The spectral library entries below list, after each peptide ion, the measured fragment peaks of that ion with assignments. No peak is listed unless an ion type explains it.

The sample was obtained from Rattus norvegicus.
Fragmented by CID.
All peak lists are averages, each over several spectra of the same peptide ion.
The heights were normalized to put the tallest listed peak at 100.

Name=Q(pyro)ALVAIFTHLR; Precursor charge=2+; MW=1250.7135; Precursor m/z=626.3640
  {288.20, 22} y2
  {296.17, 27} b3
  {367.23, 40} a4
  {395.23, 65} b4
  {408.23, 22} y3-NH3
  {425.27, 23} y3
  {466.27, 44} b5
  {499.27, 12} internal IFTH
  {526.30, 54} y4
  {579.37, 22} b6
  {673.40, 92} y5
  {786.47, 84} y6
  {857.53, 100} y7
  {956.57, 30} y8
$$$$
Certainty: 99%

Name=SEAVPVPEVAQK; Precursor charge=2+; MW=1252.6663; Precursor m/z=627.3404
  {227.10, 17} internal PE
  {326.17, 16} internal VPE
  {346.20, 9} y3
  {387.20, 32} b4
  {434.27, 5} y8++
  {445.27, 8} y4
  {525.27, 5} internal PEVAQ
  {671.37, 38} y6
  {849.50, 4} y8-H2O
  {867.50, 100} y8
  {966.57, 5} y9
  {1037.60, 7} y10
$$$$
Certainty: 99%

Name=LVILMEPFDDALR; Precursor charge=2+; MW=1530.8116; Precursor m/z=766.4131
  {185.17, 22} a2
  {213.17, 44} b2
  {326.23, 48} b3
  {474.27, 26} y4
  {589.30, 17} y5
  {699.43, 33} b6
  {833.43, 100} y7
  {962.47, 52} y8
  {1093.50, 52} y9
  {1206.57, 47} y10
  {1319.67, 26} y11
$$$$
Certainty: 99%